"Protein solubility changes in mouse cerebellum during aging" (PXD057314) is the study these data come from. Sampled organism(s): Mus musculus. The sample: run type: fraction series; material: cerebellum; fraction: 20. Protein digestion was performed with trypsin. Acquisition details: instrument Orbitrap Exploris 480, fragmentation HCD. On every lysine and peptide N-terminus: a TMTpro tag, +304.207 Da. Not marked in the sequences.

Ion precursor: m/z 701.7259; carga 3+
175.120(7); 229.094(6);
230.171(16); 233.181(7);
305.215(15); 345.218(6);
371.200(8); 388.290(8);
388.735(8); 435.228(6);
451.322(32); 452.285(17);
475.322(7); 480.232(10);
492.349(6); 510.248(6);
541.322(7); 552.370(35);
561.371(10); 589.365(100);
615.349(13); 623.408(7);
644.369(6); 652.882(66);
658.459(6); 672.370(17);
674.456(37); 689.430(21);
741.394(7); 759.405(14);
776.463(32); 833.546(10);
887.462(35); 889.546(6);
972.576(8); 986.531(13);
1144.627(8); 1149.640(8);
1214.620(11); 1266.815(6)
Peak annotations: {"451.32": "y1 +K", "552.37": "y2 +T", "689.43": "y3 +H", "345.22": "y3^2", "776.46": "y4 +S", "388.74": "y4^2", "889.55": "y5 +I", "452.29": "b1 +F", "615.35": "b2 +Y", "672.37": "b3 +G", "759.41": "b4 +S", "887.46": "b5 +Q", "986.53": "b6 +V", "1214.62": "b8 +NN", "741.39": "b4-H2O", "644.37": "a3", "229.09": "int NN", "305.22": "intact tag"}
Ranked matches:
* FYGSQVNNISHTK (near certain, 99%)
Elemental formula: C82[13C]14H149N21[15N]4O27 | Theoretical neutral mass: 2102.1406 Da | Mass error: +7.3 ppm | Cleavages seen: 11 of 12 | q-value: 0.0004 | Protein match: Actin nucleation-promoting factor WASL (Wasl, Q91YD9) | Taxon: Mus musculus | Neutral mass: 2102.156 Da